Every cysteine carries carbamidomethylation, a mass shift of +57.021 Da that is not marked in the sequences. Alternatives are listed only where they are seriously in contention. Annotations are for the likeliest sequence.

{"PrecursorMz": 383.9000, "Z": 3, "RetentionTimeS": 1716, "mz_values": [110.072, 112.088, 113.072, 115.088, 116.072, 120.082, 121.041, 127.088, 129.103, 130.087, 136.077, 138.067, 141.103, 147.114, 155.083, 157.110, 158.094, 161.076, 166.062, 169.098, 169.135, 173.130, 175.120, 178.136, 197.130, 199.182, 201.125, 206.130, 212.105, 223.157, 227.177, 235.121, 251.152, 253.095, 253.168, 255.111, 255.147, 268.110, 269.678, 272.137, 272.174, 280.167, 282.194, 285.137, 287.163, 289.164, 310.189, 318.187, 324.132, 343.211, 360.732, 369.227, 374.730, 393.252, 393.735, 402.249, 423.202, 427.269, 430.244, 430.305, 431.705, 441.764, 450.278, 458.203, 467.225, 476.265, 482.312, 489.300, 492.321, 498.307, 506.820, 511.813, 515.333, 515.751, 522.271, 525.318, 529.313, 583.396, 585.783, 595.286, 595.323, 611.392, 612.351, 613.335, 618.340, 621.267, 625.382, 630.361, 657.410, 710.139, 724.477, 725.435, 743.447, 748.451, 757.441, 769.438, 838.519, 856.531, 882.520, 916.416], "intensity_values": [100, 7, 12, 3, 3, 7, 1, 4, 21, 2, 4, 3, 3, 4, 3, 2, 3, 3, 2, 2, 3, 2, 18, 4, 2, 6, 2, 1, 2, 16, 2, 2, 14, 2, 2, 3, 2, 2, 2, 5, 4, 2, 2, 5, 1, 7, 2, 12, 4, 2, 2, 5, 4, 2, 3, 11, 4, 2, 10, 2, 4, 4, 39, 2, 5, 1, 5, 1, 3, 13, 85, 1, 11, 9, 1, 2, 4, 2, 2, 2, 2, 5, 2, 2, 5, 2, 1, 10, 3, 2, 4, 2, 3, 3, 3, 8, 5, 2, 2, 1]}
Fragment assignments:
mz,ion
175.120,y1
289.164,y2
402.249,y3
515.333,y4
630.361,y5
393.735,y6(2+)
450.278,y7(2+)
506.820,y8(2+)
251.152,b2
318.187,b5(2+)
748.451,b6
374.730,b6(2+)
157.110,y1-H2O
158.094,y1-NH3
272.137,y2-NH3
498.307,y4-NH3
612.351,y5-H2O
613.335,y5-NH3
769.438,y6-NH3
882.520,y7-NH3
441.764,y7-NH3(2+)
618.340,b5-NH3
223.157,a2
199.182,internal LI-CO
227.177,internal LI
110.072,immonium H
112.088,immonium R-NH3
Sequences that fit: {"HLIRDIINR": 0.90}
Calculated monoisotopic mass: 1148.6778 Da | Backbone bonds with an ion: 8 of 8 | Protein: RNA helicase aquarius (AQR, O60306) | Protein positions: 1235-1243

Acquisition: The sample originates from Homo sapiens. Sample conditions: strain: HEK293; material: cells; fraction: 04. The enzyme used for digestion was trypsin. These are HCD spectra.